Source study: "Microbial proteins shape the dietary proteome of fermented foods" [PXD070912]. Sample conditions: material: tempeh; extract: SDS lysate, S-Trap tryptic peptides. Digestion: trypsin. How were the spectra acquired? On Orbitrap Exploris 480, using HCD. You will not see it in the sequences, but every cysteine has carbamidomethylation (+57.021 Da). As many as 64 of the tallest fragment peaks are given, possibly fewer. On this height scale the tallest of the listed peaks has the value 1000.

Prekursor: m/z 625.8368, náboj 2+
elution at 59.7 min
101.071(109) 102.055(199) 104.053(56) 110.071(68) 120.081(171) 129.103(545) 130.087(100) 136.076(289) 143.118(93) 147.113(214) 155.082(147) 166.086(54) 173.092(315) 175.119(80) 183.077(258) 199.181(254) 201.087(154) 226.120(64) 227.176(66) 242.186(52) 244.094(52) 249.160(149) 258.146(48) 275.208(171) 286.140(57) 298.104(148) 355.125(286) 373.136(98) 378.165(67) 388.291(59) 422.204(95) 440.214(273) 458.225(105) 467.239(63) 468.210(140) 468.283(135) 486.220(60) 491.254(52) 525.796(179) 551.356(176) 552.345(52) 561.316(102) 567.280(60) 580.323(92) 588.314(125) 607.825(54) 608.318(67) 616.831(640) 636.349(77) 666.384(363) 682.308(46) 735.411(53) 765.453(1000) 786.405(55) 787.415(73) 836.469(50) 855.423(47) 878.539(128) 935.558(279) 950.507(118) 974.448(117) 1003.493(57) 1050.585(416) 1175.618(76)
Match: EADGIVDYLKK
Assignment confidence: confident, 99%
Modifications: none
Elemental formula: C56H91N13O19
Theoretical neutral mass: 1249.6554 Da
Precursor error: +2.9 ppm
Matched intensity: 71%
Cleavages seen: 10 of 10
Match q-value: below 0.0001
Observed mass: 1249.659 Da
Order taken from the database: none
Labelled peaks:
101.071(109)[unknown] 102.055(199)[a1] 104.053(56)[unknown] 110.071(68)[unknown] 120.081(171)[unknown] 129.103(545)[y1-H2O] 130.087(100)[y1-NH3] 136.076(289)[Y immonium] 143.118(93)[unknown] 147.113(214)[y1] 155.082(147)[unknown] 166.086(54)[unknown] 173.092(315)[a2] 175.119(80)[unknown] 183.077(258)[b2-H2O] 199.181(254)[unknown] 201.087(154)[b2] 226.120(64)[unknown] 227.176(66)[unknown] 242.186(52)[internal LK] 244.094(52)[internal ADG] 249.160(149)[unknown] 258.146(48)[unknown] 275.208(171)[y2] 286.140(57)[internal DGI] 298.104(148)[b3-H2O] 355.125(286)[b4-H2O] 373.136(98)[b4] 378.165(67)[internal VDY] 388.291(59)[y3] 422.204(95)[unknown] 440.214(273)[unknown] 458.225(105)[a5] 467.239(63)[unknown] 468.210(140)[b5-H2O] 468.283(135)[y8^2] 486.220(60)[b5] 491.254(52)[internal IVDY] 525.796(179)[y9^2] 551.356(176)[y4] 552.345(52)[unknown] 561.316(102)[y10^2] 567.280(60)[b6-H2O] 580.323(92)[unknown] 588.314(125)[unknown] 607.825(54)[unknown] 608.318(67)[unknown] 616.831(640)[prec-H2O^2] 636.349(77)[unknown] 666.384(363)[y5] 682.308(46)[b7-H2O] 735.411(53)[unknown] 765.453(1000)[y6] 786.405(55)[unknown] 787.415(73)[unknown] 836.469(50)[unknown] 855.423(47)[unknown] 878.539(128)[y7] 935.558(279)[y8] 950.507(118)[unknown] 974.448(117)[unknown] 1003.493(57)[unknown] 1050.585(416)[y9] 1175.618(76)[unknown]